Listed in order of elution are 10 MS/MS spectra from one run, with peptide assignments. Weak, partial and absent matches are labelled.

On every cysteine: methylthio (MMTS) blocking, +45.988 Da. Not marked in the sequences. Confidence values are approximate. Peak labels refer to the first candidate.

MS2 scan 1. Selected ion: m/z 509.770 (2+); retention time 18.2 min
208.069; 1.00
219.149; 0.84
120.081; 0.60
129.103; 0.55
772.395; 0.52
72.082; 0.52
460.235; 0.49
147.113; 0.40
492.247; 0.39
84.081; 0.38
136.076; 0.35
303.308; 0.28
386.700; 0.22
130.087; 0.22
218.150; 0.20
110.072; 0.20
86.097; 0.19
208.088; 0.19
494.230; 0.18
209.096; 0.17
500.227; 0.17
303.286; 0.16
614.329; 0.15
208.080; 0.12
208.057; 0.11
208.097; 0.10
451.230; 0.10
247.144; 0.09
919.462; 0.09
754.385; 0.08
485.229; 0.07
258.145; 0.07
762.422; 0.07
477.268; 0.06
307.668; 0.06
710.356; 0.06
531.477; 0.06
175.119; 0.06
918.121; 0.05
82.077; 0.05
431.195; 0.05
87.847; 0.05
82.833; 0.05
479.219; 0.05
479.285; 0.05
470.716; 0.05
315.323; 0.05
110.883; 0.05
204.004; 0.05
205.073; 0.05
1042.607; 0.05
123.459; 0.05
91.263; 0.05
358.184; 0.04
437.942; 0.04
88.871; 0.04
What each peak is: 147.113 is y(1)+, 477.268 is y(4)+, 614.329 is y(5)+, 307.668 is y(5)++, 772.395 is y(7)+, 386.700 is y(7)++, 919.462 is y(8)+, 460.235 is y(8)++, 247.144 is b(2)+, 129.103 is y(1)-H2O+, 130.087 is y(1)-NH3+, 258.145 is y(2)-NH3+, 754.385 is y(7)-H2O+, 451.230 is y(8)-H2O++, 219.149 is a(2)+, 72.082 is immonium V, 84.081 is immonium K-NH3, 110.072 is immonium H, 120.081 is immonium F
Proposed sequence: VFGTHTTQK - 90%

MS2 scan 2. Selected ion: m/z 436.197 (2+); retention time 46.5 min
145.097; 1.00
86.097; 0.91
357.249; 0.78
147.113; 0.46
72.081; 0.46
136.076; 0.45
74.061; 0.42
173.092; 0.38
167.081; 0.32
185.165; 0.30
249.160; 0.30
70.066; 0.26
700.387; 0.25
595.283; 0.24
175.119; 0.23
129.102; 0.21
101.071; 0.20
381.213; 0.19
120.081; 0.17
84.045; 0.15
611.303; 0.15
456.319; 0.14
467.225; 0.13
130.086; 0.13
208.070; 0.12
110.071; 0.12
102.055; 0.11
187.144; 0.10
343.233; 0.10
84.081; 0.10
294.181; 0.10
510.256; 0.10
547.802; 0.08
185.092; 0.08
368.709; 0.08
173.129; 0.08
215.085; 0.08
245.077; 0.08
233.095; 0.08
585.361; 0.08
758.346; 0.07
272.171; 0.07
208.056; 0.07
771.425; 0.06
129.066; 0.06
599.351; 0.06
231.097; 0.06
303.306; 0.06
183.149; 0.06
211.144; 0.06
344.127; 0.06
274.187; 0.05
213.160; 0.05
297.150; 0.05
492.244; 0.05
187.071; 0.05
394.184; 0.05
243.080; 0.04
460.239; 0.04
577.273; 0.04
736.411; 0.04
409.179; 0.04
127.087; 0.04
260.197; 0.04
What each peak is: 147.113 is y(1)+, 294.181 is y(2)+, 381.213 is y(3)+, 510.256 is y(4)+, 611.303 is y(5)+, 129.102 is y(1)-H2O+, 130.086 is y(1)-NH3+, 492.244 is y(4)-H2O+, 297.150 is y(5)-H2O++, 243.080 is b(2)-H2O+, 344.127 is b(3)-H2O+, 102.055 is a(1)+, 233.095 is a(2)+, 74.061 is immonium T, 84.045 is immonium E-H2O, 84.081 is immonium K-NH3, 120.081 is immonium F
Proposed sequence: EMTESFK - 90%

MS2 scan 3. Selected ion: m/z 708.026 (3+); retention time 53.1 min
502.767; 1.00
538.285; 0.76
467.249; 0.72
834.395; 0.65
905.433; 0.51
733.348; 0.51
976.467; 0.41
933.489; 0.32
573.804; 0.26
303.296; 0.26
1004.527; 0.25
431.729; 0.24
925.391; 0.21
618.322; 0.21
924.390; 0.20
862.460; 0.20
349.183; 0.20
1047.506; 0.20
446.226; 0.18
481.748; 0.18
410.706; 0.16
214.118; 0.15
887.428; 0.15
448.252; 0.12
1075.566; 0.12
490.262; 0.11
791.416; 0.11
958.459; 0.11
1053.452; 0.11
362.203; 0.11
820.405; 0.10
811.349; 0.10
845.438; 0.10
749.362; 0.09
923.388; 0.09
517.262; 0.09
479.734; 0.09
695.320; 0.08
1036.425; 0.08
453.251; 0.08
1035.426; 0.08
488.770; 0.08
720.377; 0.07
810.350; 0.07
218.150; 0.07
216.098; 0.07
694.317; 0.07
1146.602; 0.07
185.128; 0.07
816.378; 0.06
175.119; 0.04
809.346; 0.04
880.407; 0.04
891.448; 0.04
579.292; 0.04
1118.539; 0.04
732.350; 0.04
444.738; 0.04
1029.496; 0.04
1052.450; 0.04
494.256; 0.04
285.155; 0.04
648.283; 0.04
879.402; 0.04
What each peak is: nothing assigned
Proposed sequence: unidentified

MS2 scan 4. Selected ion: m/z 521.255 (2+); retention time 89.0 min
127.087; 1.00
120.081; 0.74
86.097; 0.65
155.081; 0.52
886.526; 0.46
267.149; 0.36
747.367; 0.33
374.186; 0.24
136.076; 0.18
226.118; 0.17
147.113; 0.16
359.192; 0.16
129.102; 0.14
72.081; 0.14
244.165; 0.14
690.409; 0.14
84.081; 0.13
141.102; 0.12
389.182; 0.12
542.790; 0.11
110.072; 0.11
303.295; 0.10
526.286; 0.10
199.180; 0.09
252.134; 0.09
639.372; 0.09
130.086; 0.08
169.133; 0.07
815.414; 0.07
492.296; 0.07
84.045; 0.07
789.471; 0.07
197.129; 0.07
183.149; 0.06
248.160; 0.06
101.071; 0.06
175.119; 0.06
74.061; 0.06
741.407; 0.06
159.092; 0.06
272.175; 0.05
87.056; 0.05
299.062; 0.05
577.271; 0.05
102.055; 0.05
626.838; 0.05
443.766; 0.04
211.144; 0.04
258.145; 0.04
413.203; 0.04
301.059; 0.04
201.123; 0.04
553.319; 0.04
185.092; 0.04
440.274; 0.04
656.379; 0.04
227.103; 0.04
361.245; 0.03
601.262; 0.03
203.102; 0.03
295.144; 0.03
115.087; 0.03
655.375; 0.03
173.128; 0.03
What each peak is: nothing assigned
Proposed sequence: none found

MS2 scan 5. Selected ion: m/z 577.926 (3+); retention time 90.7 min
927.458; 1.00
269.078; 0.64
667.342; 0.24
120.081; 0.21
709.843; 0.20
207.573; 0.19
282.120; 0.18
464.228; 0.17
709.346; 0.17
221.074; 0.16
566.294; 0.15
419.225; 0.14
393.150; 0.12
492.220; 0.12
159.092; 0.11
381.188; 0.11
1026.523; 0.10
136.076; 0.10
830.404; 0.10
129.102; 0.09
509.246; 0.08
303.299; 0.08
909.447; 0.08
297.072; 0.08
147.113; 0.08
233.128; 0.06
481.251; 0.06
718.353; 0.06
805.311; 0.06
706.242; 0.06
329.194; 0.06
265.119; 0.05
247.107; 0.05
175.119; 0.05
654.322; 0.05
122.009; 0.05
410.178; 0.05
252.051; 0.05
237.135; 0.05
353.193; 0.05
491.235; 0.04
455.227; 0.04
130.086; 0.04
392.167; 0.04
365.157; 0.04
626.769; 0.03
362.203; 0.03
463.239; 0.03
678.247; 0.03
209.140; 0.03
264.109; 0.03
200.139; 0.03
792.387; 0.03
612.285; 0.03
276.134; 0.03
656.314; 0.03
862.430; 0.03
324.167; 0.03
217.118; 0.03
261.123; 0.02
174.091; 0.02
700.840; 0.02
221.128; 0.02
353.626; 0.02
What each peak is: nothing assigned
Proposed sequence: unidentified

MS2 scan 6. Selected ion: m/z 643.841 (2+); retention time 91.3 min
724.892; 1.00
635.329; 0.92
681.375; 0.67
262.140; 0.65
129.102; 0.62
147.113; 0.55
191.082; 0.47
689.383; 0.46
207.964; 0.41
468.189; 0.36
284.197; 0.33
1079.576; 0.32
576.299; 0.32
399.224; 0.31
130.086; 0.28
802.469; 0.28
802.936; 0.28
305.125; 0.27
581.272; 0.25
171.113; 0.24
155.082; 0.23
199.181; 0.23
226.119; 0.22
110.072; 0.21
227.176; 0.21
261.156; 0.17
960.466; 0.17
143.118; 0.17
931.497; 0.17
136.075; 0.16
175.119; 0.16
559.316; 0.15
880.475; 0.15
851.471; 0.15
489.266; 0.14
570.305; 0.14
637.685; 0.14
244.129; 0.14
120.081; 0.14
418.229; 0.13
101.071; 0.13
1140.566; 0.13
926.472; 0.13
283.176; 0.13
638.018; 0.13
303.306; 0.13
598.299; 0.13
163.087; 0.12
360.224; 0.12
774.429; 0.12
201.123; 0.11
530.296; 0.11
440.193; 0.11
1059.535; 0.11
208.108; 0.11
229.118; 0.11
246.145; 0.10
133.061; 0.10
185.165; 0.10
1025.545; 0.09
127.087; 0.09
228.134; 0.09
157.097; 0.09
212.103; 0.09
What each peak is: nothing assigned
Proposed sequence: no reliable match

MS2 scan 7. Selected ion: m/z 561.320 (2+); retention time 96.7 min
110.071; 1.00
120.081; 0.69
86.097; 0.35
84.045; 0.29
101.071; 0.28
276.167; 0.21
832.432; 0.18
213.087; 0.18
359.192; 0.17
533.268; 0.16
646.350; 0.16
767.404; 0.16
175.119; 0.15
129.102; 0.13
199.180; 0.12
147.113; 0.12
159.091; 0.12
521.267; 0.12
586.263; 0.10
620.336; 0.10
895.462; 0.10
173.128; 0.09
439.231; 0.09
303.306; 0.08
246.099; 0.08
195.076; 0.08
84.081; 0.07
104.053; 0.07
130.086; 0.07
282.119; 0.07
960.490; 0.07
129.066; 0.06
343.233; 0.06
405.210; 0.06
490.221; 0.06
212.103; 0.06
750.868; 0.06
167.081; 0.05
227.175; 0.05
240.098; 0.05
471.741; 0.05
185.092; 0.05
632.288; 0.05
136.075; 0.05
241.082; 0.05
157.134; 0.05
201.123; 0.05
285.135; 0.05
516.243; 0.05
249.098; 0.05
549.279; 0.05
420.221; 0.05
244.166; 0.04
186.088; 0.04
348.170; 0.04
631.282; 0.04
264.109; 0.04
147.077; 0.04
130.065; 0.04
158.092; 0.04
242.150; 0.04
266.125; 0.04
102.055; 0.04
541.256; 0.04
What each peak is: 175.119 is y(1)+, 420.221 is y(4)+, 521.267 is y(5)+, 620.336 is y(6)+, 767.404 is y(7)+, 895.462 is y(8)+, 227.175 is b(2)+, 158.092 is y(1)-NH3+, 439.231 is y(8)-H2O++, 199.180 is a(2)+, 359.192 is int VTGT, 405.210 is int FVTG, 84.045 is immonium Q-NH3, 86.097 is immonium L/I, 101.071 is immonium Q, 120.081 is immonium F
Proposed sequence: LLQFVTGTSR - 70%; alternatively LLQFVTGSTR - 20%

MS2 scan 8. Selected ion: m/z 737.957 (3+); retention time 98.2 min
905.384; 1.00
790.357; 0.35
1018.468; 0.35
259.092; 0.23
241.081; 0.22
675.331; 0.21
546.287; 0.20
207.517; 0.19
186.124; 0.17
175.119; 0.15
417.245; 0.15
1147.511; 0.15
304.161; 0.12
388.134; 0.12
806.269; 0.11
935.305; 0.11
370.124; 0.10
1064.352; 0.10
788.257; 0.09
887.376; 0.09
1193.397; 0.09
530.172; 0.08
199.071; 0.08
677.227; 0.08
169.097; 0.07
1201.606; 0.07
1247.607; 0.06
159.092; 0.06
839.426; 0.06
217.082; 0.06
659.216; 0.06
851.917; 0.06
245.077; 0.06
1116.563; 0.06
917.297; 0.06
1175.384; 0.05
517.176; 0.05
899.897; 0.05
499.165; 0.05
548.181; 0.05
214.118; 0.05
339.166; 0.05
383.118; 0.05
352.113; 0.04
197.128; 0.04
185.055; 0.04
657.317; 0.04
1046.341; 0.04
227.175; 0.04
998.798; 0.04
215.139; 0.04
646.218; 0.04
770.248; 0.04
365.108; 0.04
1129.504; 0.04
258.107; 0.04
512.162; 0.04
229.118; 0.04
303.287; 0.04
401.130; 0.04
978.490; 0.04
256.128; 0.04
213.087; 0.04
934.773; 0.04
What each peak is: nothing assigned
Proposed sequence: no peptide assigned

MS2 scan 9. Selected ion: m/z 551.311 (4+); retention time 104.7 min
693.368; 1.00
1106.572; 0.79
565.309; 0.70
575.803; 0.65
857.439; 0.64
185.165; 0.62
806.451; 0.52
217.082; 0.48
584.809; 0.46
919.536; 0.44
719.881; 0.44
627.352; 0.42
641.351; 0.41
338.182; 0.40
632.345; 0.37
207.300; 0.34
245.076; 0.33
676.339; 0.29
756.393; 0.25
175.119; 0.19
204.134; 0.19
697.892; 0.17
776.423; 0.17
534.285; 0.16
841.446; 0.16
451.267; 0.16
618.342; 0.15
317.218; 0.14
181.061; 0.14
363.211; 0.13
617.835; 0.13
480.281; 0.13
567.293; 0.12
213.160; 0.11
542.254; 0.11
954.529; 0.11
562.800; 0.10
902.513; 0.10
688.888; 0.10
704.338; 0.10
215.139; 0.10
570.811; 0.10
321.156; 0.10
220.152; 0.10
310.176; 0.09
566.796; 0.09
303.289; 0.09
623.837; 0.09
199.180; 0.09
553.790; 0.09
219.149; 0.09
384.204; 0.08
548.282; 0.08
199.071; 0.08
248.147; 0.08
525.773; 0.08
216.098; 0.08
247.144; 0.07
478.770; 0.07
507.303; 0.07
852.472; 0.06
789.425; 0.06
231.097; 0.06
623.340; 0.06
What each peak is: nothing assigned
Proposed sequence: none found

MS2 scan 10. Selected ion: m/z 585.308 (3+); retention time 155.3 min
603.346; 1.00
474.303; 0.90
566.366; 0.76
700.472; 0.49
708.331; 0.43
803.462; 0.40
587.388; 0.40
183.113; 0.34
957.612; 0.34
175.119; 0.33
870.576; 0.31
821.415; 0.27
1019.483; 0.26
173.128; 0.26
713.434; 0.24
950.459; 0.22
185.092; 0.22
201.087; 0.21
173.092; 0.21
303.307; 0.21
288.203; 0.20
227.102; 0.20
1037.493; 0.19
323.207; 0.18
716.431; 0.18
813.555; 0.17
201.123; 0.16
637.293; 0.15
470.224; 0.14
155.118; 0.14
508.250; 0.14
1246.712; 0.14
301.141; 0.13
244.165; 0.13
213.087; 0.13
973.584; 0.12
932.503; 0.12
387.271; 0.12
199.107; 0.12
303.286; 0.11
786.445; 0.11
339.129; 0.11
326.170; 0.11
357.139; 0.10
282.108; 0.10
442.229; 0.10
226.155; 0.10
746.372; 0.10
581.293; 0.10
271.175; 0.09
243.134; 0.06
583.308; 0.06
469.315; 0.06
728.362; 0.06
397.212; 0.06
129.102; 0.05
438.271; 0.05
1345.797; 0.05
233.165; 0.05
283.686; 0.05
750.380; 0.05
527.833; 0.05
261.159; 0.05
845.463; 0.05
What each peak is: nothing assigned
Proposed sequence: no reliable match

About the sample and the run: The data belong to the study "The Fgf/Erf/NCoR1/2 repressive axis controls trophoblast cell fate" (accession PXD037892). The sample under study is from Mus musculus. Anti-FLAG M2 co-immunoprecipitation from nuclear extracts of Tbl1x-3xFlag trophoblast stem cells; on-bead trypsin/LysC digestion; nano RSLC coupled to Orbitrap Fusion Lumos or Q Exactive HF. Recorded for this sample: strain: TSGFP trophoblast stem cell line; material: trophoblast stem cells; genotype: Tbl1x-3xFlag overexpression; treatment: PD0325901; dose: 3 µM; extract: anti-FLAG co-immunoprecipitation of nuclear extract, on-bead digest; method: Q Exactive HF. Enzyme: trypsin. Acquired with HCD fragmentation.